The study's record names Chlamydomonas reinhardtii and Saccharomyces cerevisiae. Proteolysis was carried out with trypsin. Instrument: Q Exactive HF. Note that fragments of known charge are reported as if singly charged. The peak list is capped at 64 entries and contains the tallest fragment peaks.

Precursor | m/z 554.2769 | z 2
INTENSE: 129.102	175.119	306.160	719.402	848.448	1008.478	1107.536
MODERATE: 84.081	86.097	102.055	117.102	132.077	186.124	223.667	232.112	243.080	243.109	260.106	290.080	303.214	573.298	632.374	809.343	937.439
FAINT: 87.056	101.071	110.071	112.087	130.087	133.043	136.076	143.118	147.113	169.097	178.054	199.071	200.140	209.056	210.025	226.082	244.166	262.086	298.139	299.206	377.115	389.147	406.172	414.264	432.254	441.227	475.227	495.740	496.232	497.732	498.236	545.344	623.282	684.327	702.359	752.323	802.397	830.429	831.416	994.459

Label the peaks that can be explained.
175.119 y1, 303.214 y2, 432.254 y3, 545.344 y4, 632.374 y5, 719.402 y6, 848.448 y7, 1008.478 y8, 260.106 b2, 389.147 b3, 830.429 y7-H2O, 831.416 y7-NH3, 495.740 y8-H2O++, 496.232 y8-NH3++, 232.112 a2, 262.086 int. C(cam)E-CO, 290.080 int. C(cam)E, 377.115 int. C(cam)ES, 84.081 imm(K-NH3), 86.097 imm(L/I), 102.055 imm(E), 112.087 imm(R-NH3), 133.043 imm(C(cam))

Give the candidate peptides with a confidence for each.
VC(cam)ESSIEKR
Reliability: near certain

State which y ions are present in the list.
y1, y2, y3, y4, y5, y6, y7 and y8.

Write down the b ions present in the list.
b2 and b3.

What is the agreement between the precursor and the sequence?
Expected m/z 554.2768; deviation +0.2 ppm.

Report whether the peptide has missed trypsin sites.
Yes, 1; the enzyme did not cut after K8.